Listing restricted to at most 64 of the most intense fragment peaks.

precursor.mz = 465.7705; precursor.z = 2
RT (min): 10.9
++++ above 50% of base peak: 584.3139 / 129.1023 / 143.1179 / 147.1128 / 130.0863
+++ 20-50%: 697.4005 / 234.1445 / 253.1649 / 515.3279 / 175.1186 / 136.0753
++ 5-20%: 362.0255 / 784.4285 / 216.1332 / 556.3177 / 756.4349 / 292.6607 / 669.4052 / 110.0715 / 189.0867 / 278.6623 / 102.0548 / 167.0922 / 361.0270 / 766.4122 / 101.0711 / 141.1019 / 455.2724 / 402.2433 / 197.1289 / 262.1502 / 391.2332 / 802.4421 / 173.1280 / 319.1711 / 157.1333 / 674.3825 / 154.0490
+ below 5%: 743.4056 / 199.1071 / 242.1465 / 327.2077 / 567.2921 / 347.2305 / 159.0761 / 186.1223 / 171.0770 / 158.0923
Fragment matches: y1 147.1128, y2 234.1445, y3 347.2305, b3 455.2724, b4 584.3139, b4(2+) 292.6607, b5 697.4005, b6 784.4285, y1-H2O 129.1023, y1-NH3 130.0863, y2-H2O 216.1332, y6-NH3 743.4056, b4-NH3 567.2921, b6-H2O 766.4122, a1 143.1179, a4 556.3177, a5 669.4052, a6 756.4349, Q immonium 101.0711, E immonium 102.0548
Suggested sequence: [+57.0215]-LRQELSK
Assignment confidence: 75%
Next best: none

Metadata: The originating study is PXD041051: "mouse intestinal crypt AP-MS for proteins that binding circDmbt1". Sample from Mus musculus. Sample details: material: intestinal crypt protein extract; treatment: control RNA probe pull-down; extract: biotin RNA probe pull-down eluate. enzyme=trypsin. Fragmentation: HCD; instrument: Q Exactive.